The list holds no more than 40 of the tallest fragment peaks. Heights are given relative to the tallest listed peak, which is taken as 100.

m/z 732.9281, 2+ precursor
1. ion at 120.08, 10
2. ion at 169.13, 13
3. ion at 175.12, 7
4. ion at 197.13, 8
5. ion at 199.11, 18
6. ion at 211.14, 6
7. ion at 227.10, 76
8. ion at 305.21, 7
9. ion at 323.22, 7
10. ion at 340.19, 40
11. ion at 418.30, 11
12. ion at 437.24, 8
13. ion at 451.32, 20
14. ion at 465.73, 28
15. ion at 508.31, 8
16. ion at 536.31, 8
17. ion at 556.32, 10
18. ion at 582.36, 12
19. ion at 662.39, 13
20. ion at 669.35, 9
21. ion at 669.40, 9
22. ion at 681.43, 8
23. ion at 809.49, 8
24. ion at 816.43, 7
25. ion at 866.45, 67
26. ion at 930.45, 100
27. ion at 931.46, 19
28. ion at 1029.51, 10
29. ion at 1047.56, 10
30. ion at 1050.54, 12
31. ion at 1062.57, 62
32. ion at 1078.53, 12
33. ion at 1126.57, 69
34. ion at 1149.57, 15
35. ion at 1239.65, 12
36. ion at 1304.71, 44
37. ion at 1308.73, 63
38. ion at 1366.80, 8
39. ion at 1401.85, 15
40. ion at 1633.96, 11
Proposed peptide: [+304.2071]-LLTNSSALWR, tentative
Precursor neutral mass: 1463.842 Da
Interpreted peaks:
y1	175.12
intact tag	305.21
b1	418.30
y9	1047.56

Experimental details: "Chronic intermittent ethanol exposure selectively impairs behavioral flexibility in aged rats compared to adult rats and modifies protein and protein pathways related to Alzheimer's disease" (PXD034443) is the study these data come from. Sample organism: Rattus norvegicus. Sample conditions: material: hippocampus; time: aged (70 weeks old at start); tmt mix: ethanol gavage and water gavage rats; fraction: 22. Proteins were digested with trypsin. Measurements were performed with Q Exactive HF as the instrument.